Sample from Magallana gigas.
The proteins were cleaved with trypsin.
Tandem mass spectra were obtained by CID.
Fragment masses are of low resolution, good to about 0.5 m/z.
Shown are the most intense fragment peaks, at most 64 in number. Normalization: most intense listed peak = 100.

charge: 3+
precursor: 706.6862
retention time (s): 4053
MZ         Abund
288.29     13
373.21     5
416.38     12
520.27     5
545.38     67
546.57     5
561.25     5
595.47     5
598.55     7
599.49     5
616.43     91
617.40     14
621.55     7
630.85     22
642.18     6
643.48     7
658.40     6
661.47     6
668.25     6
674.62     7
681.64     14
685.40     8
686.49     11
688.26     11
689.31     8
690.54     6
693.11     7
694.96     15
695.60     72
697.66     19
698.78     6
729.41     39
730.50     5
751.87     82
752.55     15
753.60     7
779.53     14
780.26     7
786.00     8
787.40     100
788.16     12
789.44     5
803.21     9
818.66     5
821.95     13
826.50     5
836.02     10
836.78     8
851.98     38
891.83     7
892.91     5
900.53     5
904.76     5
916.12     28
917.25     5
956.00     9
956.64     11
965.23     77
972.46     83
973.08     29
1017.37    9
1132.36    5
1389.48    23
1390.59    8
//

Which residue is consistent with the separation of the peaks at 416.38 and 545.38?
The two peaks differ by 129.00; this matches glutamate (E), residue mass 129.04.

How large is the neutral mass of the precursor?
It is 2117.037 Da, since (m/z − 1.00728) × 3 gives that value.

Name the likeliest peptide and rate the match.
[Acetyl]-M[Oxidation]EEIQNLTDKELAEQLR - near certain

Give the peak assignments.
b13++ 787.40; y5+ 616.43; b16++ 972.46; b12++ 751.87; y16++ 965.23; b11++ 695.60; y4+ 545.38; y6+ 729.41; b14++ 851.98; b15++ 916.12; b11+ 1389.48; b10++ 630.85; y5+ isotope 617.40; y13++ 779.53; y2+ 288.29; y3+ 416.38; b11-H2O++ 686.49; y14++ 836.02; b8+ 1017.37; b6+ 803.21; y16-H2O++ 956.00; b11+ isotope 1390.59; y5-H2O+ 598.55; y11++ 658.40; b9+ 1132.36; b4+ 561.25; y4+ isotope 546.57; y6+ isotope 730.50; y15++ 900.53

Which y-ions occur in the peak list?
y2, y3, y4, y5, y6, y11, y13, y14, y15 and y16.

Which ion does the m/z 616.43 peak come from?
m/z 616.43 is assigned as y5+, that is, the last 5 residues (AEQLR), charge 1+.

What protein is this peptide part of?
LEM domain-containing protein (A0A8W8LRI5), residues 1 to 17.

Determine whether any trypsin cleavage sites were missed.
n = 1; after K10.